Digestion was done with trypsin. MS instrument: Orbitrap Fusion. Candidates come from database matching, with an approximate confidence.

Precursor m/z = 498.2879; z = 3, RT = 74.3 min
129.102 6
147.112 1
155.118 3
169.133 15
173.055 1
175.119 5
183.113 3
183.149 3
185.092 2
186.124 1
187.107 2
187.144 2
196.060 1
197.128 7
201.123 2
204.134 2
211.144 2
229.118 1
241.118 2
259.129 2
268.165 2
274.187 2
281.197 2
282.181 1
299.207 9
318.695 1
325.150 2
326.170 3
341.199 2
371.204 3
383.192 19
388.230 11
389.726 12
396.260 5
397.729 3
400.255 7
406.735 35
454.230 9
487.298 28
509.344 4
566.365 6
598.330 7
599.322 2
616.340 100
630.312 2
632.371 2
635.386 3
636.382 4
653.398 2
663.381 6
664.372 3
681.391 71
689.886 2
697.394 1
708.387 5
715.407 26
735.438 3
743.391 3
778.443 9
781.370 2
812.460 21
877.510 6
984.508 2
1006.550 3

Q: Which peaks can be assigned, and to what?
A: y1 +R (175.119), y2 +V (274.187), y3 +N (388.230), y4 +V (487.298), y5 +E (616.340), y6 +V (715.407), y7 +P (812.460), y7^2+ (406.735), y9 +GD (984.508), b3 +KVA (299.207), b4 +P (396.260), b5 +L (509.344), b6 +G (566.365), b7 +D (681.391), b7^2+ (341.199), b8 +P (778.443), b8^2+ (389.726), b9 +V (877.510), b10 +E (1006.550), y3-NH3 (371.204), y5-H2O (598.330), y6-H2O (697.394), y7-H2O^2+ (397.729), b2-NH3 (211.144), b3-H2O (281.197), b3-NH3 (282.181), b7-H2O (663.381), a7 (653.398), int PV-CO (169.133), int GD (173.055), int PV (197.128), int VE-CO (201.123), int VE (229.118), int VAP (268.165), int PVE (326.170), int PLGD (383.192)

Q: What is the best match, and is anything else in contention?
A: KVAPLGDPVEVNVR, probability 0.99

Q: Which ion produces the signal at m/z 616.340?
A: m/z 616.340 represents y5, namely the last 5 residues (EVNVR), charge 1+.

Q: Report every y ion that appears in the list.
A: y1, y2, y3, y4, y5, y6, y7 and y9.

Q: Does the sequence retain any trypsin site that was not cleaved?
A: 1, after K1.

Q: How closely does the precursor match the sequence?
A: The theoretical m/z is 498.2876, which gives an error of +0.6 ppm.